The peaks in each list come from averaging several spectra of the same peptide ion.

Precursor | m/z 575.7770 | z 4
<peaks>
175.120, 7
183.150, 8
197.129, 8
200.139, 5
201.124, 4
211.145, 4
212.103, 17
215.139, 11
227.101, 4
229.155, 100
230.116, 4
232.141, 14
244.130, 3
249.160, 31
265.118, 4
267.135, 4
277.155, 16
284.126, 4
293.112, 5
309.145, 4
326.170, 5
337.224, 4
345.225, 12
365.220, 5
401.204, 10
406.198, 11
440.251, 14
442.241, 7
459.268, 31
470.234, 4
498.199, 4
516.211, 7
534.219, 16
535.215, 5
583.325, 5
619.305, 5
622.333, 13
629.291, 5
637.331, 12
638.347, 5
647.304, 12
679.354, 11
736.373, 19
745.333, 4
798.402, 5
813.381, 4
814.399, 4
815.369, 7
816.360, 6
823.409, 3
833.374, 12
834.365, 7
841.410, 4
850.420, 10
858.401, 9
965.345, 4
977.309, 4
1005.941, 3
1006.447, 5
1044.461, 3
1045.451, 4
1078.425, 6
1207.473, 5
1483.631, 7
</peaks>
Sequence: LYELC(cam)EIGEELTNGGYNIGR
Probability correct: 0.99
Modified residues: carbamidomethylation on C5
Cleavages seen: 10 of 19
Order not fixed by the main ion series: L1-Y2, L4-T12
Marked peaks:
175.120  y1
232.141  y2
249.160  a2
277.155  b2
345.225  y3
406.198  b3
442.241  y4-17
459.268  y4
622.333  y5
679.354  y6
736.373  y7
850.420  y8

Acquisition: Sample: Escherichia coli. The method of fragmentation was HCD.